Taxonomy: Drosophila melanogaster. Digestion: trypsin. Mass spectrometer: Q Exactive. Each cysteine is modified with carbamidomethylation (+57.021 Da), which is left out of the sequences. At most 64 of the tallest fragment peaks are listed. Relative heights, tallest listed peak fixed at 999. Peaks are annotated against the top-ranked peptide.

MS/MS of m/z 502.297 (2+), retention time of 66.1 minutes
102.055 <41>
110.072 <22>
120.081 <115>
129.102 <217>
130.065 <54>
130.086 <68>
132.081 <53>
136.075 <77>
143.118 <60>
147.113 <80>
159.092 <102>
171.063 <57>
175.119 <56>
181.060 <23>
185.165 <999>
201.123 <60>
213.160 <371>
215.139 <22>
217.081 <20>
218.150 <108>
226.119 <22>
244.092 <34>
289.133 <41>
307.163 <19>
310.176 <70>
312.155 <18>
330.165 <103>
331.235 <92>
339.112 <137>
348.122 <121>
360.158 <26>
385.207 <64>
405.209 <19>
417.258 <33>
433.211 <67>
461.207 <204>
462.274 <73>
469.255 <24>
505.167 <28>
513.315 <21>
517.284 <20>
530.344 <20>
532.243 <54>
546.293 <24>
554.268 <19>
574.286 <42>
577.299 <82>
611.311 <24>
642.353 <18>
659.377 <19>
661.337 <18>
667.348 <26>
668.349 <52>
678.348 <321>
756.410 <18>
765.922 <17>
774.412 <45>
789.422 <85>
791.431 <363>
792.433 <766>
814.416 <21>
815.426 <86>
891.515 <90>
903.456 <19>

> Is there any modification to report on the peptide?
No, none to report.

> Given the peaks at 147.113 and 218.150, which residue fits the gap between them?
The distance between the peaks is 71.037, which fits the residue mass of alanine (A), 71.037.

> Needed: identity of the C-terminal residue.
Lysine (K)

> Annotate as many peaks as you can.
147.113: y(1), 218.150: y(2), 331.235: y(3), 462.274: y(4), 577.299: y(5), 678.348: y(6), 791.431: y(7), 213.160: b(2), 129.102: y(1)-H2O, 130.086: y(1)-NH3, 201.123: y(2)-NH3, 774.412: y(7)-NH3, 185.165: a(2), 215.139: internal IT, 217.081: internal TD, 312.155: internal ITD-H2O, 330.165: internal ITD, 348.122: internal TDM, 360.158: internal DMI, 461.207: internal ITDM

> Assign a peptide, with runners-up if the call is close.
LVITDMIAK
How sure: almost certain

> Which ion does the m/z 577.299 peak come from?
m/z 577.299 is due to y(5), that is, the last 5 residues (DMIAK), charge 1+.

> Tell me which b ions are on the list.
b2.

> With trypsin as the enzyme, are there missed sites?
No.

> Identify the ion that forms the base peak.
Peak m/z 185.165 -> a(2): the first 2 residues (LV), charge 1+, minus CO.